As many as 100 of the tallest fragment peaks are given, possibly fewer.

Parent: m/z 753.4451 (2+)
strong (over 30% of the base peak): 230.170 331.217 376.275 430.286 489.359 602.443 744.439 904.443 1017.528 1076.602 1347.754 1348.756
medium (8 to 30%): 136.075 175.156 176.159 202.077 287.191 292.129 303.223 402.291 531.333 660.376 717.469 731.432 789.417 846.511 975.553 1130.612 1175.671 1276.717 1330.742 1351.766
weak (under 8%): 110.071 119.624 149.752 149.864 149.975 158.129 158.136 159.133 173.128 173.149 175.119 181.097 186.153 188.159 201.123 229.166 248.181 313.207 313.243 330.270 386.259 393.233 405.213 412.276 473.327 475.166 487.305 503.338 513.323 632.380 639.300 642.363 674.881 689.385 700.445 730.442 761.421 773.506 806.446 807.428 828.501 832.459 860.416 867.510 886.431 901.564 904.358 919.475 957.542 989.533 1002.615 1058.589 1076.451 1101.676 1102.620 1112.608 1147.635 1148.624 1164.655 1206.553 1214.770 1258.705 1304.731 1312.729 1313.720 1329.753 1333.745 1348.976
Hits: {"YQIVTQGNLLK(tmt)": 0.75}
Neutral mass: 1504.876 Da
Peak annotations: 376.275 y1 +K(tmt), 489.359 y2 +L, 602.443 y3 +L, 773.506 y5 +GN, 901.564 y6 +Q, 1002.615 y7 +T, 1101.676 y8 +V, 1214.770 y9 +I, 292.129 b2 +YQ, 405.213 b3 +I, 904.443 b8, 1017.528 b9 +L, 1130.612 b10 +L, 886.431 b8-H2O, 1112.608 b10-H2O, 989.533 a9, 1102.620 a10, 744.439 parent-H2O++, 136.075 immonium Y, 230.170 intact tag

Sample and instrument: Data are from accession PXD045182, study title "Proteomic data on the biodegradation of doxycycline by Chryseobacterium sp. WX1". The sample was obtained from Chryseobacterium sp. P567. The sample: strain: WX1; material: cells; time: 24 h; medium: doxycycline degradation medium. The proteins had been digested by trypsin. The fragmentation method was HCD, and the measurements were made on Orbitrap Exploris 480.